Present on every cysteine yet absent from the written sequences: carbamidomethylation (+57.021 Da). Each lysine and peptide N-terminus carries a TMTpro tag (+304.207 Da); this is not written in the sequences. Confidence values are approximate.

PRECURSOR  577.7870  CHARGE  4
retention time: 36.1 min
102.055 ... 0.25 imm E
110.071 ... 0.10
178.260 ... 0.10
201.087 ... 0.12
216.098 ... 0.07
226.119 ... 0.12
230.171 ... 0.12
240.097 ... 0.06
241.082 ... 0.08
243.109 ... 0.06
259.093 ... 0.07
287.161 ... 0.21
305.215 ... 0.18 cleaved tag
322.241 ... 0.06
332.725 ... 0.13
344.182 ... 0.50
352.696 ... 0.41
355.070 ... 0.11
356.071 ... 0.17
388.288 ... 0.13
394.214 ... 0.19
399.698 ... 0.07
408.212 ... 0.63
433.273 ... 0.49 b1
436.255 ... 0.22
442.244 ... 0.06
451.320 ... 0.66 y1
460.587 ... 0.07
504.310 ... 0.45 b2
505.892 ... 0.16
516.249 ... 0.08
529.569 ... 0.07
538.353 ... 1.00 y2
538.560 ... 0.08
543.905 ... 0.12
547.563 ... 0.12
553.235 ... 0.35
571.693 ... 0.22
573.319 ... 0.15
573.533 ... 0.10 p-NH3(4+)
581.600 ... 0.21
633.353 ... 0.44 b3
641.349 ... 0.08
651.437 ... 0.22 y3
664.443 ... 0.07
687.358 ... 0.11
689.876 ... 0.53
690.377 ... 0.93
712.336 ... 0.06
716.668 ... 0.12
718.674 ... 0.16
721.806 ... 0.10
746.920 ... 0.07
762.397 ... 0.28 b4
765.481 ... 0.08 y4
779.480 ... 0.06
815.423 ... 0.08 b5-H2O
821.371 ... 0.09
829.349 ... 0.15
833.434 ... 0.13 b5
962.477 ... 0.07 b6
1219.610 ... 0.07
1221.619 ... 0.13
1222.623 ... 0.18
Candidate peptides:
#1 QAEEAEEQANTNLSK and a calcium ion in place of two protons (+37.947 Da), position not fixed by the fragments: 90%

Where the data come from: The sample derives from Mus musculus. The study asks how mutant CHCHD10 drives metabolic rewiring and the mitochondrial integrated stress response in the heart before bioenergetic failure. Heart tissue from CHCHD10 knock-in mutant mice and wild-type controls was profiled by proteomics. Experimental condition: material: heart. enzyme=trypsin. Fragmentation by HCD; spectra measured on Orbitrap Fusion Lumos.